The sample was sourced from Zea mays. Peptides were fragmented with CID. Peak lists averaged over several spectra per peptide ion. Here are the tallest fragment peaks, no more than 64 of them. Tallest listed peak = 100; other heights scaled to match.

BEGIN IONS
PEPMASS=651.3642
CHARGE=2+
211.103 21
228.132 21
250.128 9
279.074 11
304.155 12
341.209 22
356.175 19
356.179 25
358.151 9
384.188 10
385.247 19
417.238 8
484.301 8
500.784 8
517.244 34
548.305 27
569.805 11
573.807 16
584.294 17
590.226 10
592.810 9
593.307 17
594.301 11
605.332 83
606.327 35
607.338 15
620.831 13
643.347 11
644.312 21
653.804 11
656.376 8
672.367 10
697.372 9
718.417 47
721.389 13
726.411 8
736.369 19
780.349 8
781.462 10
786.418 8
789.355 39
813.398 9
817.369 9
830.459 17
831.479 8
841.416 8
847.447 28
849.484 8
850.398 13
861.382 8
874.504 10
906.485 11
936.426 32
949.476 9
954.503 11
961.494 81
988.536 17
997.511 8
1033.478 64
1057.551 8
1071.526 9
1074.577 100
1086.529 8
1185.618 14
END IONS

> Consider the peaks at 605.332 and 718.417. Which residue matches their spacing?
A difference of 113.085 is observed; it matches leucine or isoleucine (L/I), residue mass 113.084.

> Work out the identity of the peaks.
385.247 = y3; 548.305 = y4; 605.332 = y5; 718.417 = y6; 847.447 = y7; 961.494 = y8; 1074.577 = y9; 228.132 = b2; 341.209 = b3; 584.294 = b5; 697.372 = b6; 1057.551 = y9-NH3; 1185.618 = y10-NH3; 592.810 = y10-H2O++; 593.307 = y10-NH3++; 211.103 = b2-NH3; 736.369 = b7-H2O; 997.511 = b9-NH3; 606.327 = y5 isotope; 607.338 = y5 2nd isotope

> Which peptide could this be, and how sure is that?
VQLNELGYPLR - 0.99

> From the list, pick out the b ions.
b2, b3, b5 and b6.

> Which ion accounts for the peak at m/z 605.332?
m/z 605.332, ion y5, the last 5 residues (GYPLR), charge 1+.

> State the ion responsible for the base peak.
The peak at m/z 1074.577 is y9: the last 9 residues (LNELGYPLR), charge 1+.